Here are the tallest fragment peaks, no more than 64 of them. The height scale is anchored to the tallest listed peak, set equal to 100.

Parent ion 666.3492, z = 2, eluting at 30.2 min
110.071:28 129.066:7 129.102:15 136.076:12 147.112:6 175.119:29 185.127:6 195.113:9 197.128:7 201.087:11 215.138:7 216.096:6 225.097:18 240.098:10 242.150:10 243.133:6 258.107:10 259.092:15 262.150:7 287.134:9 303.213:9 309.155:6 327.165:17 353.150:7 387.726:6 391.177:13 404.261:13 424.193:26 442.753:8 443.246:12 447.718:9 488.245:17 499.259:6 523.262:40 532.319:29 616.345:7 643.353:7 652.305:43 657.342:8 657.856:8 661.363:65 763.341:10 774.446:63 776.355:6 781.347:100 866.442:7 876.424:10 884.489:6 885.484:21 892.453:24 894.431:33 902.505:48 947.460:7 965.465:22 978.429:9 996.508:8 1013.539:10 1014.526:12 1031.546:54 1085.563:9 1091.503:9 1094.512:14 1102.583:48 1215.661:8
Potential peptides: {"(ac)-LGNIEFKPESR": "25%", "none of these": "75%"}
Neutral mass: 1330.684 Da
Explained peaks:
- 175.12: y1
- 185.13: a2
- 195.11: b2-H2O
- 262.15: y2
- 309.16: b3-H2O
- 327.17: b3
- 488.25: y4
- 616.35: y5
- 657.34: precursor-H2O^2+
- 892.45: y7

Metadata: The sample was taken from Mus musculus. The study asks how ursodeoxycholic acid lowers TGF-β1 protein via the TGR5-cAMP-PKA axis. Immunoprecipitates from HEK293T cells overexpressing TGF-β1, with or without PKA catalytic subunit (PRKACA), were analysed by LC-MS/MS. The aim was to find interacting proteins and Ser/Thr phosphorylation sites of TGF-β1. The digesting enzyme was trypsin. Acquired on Orbitrap Fusion Lumos with HCD.